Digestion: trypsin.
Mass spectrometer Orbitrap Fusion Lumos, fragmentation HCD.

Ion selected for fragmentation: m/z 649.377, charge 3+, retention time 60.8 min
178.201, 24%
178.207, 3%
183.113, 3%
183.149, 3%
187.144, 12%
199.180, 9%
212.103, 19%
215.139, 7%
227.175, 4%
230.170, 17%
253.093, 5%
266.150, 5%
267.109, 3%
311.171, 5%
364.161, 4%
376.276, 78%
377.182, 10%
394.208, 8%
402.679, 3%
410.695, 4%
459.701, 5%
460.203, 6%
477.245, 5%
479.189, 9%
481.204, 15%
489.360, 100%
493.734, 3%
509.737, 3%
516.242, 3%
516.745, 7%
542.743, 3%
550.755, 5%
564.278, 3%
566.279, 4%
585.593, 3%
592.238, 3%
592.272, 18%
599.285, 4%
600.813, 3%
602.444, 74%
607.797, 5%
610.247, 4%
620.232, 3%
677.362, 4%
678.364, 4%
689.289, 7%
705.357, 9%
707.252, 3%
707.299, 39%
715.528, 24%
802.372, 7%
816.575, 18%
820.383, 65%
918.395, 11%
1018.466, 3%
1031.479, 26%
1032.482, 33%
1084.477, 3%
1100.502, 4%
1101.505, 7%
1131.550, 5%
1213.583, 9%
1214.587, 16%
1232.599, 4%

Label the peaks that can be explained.
  183.149 a2
  187.144 int. TI-CO
  199.180 int. II-CO
  212.103 int. PN
  215.139 int. TI
  227.175 int. II
  230.170 cleaved tag
  253.093 int. HD
  267.109 int. EH
  311.171 int. PNV
  364.161 int. PEH
  376.276 y1
  410.695 b7++
  477.245 b4
  479.189 int. PEHD
  481.204 int. HDLD
  489.360 y2
  516.242 b9++
  564.278 a5
  592.272 b5
  602.444 y3
  677.362 a6
  705.357 b6
  707.299 int. PEHDLD
  715.528 y4
  802.372 b7-H2O
  816.575 y5
  820.383 b7
  1031.479 b9
  1032.482 b9 isotope
  1213.583 b11-H2O

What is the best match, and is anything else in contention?
IPEHDLDPNVTIILK(tmt) (prob. 99%)

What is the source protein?
Ribosome-binding protein 1 (Rrbp1, Q99PL5), residues 83 to 97.

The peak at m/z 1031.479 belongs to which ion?
Ion b9 is the peak at m/z 1031.479: the first 9 residues (IPEHDLDPN), charge 1+.